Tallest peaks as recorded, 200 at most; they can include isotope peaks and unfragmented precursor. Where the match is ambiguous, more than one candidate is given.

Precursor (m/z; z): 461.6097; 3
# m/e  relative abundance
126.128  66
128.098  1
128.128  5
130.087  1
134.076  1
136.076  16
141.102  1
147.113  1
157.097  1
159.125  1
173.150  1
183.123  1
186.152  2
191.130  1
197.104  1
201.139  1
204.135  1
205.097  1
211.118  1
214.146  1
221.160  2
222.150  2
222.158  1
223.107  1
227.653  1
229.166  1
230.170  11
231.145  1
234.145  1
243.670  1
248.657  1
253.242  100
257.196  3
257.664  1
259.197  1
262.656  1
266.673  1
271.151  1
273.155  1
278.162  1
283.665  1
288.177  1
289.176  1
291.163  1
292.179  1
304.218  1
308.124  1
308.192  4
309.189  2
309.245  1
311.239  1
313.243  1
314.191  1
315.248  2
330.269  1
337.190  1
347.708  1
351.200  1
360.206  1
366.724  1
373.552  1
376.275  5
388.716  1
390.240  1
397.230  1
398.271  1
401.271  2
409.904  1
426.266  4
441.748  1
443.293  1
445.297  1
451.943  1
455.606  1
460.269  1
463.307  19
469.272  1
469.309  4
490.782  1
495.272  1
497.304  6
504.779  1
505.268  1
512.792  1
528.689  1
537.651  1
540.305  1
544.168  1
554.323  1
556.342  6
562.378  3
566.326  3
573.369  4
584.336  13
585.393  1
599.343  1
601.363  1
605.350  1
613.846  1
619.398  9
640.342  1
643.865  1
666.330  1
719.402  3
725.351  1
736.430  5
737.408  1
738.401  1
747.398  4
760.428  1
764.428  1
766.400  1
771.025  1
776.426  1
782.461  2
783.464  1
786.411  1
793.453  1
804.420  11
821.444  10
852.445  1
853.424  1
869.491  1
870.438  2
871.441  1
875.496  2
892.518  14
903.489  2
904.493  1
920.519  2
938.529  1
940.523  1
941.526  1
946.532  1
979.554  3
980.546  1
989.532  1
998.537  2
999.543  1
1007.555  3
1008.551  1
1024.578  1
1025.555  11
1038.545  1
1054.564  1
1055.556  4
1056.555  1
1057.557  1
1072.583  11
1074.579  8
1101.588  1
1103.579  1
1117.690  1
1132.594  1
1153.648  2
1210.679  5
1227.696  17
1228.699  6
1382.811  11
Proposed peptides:
* [+229.1629]-GRASYGVSK[+229.1629]: almost certain
Modifications: a TMT 6/10/11-plex tag on the N-terminus and a TMT 6/10/11-plex tag on K9 | Chemical formula: C55[13C]8H105N15[15N]2O17 | Precursor mass error: -0.8 ppm | Backbone bonds with an ion: 7 of 8 | Specificity: one end was not made by the enzyme | Order not fixed by the main ion series: G1-R2
Peak identities: 126.128 is reporter ion; 128.128 is reporter ion; 136.076 is Y immonium; 222.150 is b2^2+; 230.170 is intact tag; 259.197 is a1; 292.179 is b4-H2O^2+; 308.124 is internal-SYG; 376.275 is y1; 426.266 is b2-NH3; 443.293 is b2; 445.297 is y2-H2O; 455.606 is p-H2O^3+; 463.307 is y2; 495.272 is b8-H2O^2+; 497.304 is b3-NH3; 540.305 is y8-NH3^2+; 562.378 is y3; 573.369 is a4; 584.336 is b4-NH3; 601.363 is b4; 619.398 is y4; 736.430 is a5; 747.398 is b5-NH3; 764.428 is b5; 782.461 is y5; 783.464 is y5 iso1; 793.453 is a6; 804.420 is b6-NH3; 821.444 is b6; 869.491 is y6; 892.518 is a7; 903.489 is b7-NH3; 904.493 is b7-NH3 iso1; 920.519 is b7; 940.523 is y7; 941.526 is y7 iso1; 979.554 is a8; 989.532 is b8-H2O; 1007.555 is b8; 1008.551 is b8 iso1; 1382.811 is p

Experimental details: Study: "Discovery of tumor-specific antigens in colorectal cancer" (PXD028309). The sample under study is from Homo sapiens. Sample details: material: colon tissue (tumor and matched normal adjacent tissue); clinical group: colorectal cancer patient; extract: MHC class I immunoprecipitation (W6/32); tmt channels: normal adjacent tissue (126) and tumor (127N). Digested with trypsin. The measurements were made on Orbitrap Exploris 480.